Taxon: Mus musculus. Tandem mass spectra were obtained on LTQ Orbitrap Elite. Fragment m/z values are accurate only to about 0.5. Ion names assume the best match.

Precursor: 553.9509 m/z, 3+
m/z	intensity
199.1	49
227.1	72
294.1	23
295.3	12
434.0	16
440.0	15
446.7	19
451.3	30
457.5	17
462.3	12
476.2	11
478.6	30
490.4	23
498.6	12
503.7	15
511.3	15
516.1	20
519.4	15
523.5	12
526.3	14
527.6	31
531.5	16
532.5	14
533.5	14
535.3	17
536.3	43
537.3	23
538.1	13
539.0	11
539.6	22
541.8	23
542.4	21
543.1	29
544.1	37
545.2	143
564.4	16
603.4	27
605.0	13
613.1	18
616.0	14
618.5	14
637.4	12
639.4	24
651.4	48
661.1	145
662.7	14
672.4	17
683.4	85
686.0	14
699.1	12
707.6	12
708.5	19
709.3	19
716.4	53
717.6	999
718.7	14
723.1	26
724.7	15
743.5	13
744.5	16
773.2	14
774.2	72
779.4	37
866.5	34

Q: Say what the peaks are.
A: a2 at 199.1 | b2 at 227.1 | y10(2+) at 603.4 | y11(2+) at 661.1 | y12(2+) at 717.6

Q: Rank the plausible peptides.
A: LLIDEAIQKC[Carbamidomethyl]DGER [confident, 99%]

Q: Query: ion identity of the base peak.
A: For m/z 717.6, the assignment is y12(2+): the last 12 residues (IDEAIQKCDGER), charge 2+.

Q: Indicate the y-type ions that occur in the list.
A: y10, y11 and y12.